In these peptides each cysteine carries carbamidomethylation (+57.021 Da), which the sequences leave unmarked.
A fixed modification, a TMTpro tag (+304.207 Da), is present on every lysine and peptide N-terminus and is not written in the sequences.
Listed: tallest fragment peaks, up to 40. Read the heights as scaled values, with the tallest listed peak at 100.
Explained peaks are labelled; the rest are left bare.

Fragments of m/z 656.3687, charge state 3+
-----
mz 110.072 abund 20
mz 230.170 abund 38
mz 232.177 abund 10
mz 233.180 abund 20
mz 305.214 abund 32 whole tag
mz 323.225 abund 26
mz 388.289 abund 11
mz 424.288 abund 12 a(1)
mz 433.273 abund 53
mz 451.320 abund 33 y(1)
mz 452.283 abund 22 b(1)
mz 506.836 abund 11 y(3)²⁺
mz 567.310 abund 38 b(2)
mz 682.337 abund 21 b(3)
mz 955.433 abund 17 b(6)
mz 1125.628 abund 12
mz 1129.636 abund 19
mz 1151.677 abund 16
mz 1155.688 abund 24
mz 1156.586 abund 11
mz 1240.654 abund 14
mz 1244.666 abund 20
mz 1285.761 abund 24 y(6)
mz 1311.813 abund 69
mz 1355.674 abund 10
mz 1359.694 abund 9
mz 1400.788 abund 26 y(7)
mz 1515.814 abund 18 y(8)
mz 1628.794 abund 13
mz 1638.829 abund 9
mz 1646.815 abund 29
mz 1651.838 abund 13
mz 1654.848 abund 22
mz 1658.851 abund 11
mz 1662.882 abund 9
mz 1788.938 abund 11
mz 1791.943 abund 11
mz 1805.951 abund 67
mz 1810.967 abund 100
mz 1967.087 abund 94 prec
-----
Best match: FN(+0.98)DGTDEKK - confident
Monoisotopic mass: 1966.0829 Da; Bonds covered: 5 of 8; Protein: ATP synthase subunit alpha (ATP5F1A, A0A9F2WLS9); Protein's organism: Python bivittatus; Measured neutral mass: 1966.084 Da; Order not shown by the fragments: G4-D6, E7-K8

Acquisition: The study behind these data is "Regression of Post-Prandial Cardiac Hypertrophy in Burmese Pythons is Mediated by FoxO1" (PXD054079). Source organism: Python bivittatus. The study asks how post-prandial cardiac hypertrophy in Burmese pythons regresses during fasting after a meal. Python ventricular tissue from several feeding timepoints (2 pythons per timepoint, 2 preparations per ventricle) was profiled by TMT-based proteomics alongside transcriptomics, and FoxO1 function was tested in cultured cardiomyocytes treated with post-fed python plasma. Sample conditions: material: heart ventricle tissue; mixed: pooled feeding timepoints (TMT multiplex). For digestion, trypsin was used. Analysis was carried out on Q Exactive HF-X. Processing: isotope clusters collapsed and converted to charge 1; other peaks left as measured.